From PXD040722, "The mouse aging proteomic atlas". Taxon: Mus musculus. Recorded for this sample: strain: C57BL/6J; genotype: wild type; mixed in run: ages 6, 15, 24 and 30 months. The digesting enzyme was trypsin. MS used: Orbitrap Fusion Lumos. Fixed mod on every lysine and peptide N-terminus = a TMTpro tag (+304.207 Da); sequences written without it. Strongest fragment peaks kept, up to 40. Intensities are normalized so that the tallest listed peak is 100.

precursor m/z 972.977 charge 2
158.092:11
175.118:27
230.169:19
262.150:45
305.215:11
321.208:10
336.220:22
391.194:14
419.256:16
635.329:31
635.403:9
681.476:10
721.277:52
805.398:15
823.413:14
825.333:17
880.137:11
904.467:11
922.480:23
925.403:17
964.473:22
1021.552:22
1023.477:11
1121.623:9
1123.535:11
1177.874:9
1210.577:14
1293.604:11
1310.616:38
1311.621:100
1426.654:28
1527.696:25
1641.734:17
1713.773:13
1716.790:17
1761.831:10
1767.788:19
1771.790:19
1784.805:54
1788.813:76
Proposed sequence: NTDTSVVVSW[+31.9898]EESR
How sure: highly likely, 85%
Next best: something else [less likely, 15%]
Calculated monoisotopic mass: 1943.9397 Da; Protein match: Myomesin-1 (Myom1, Q62234); Position in protein: 730-743; Taxon: Mus musculus; Order not fixed by the main ion series: T2-D3, T4-S5, S9-E11
Labelled peaks:
158.092:11 [y1-NH3+]
175.118:27 [y1+]
230.169:19 [unknown]
262.150:45 [y2+]
305.215:11 [whole tag]
321.208:10 [unknown]
336.220:22 [unknown]
391.194:14 [y3+]
419.256:16 [b1+]
635.329:31 [b3+]
635.403:9 [unknown]
681.476:10 [unknown]
721.277:52 [y5-NH3+]
805.398:15 [b5-H2O+]
823.413:14 [b5+]
825.333:17 [y6+]
880.137:11 [unknown]
904.467:11 [b6-H2O+]
922.480:23 [b6+]
925.403:17 [unknown]
964.473:22 [p-NH3++]
1021.552:22 [b7+]
1023.477:11 [y8+]
1121.623:9 [unknown]
1123.535:11 [unknown]
1177.874:9 [unknown]
1210.577:14 [unknown]
1293.604:11 [y11-NH3+]
1310.616:38 [y11+]
1311.621:100 [unknown]
1426.654:28 [unknown]
1527.696:25 [unknown]
1641.734:17 [unknown]
1713.773:13 [unknown]
1716.790:17 [unknown]
1761.831:10 [unknown]
1767.788:19 [unknown]
1771.790:19 [unknown]
1784.805:54 [unknown]
1788.813:76 [unknown]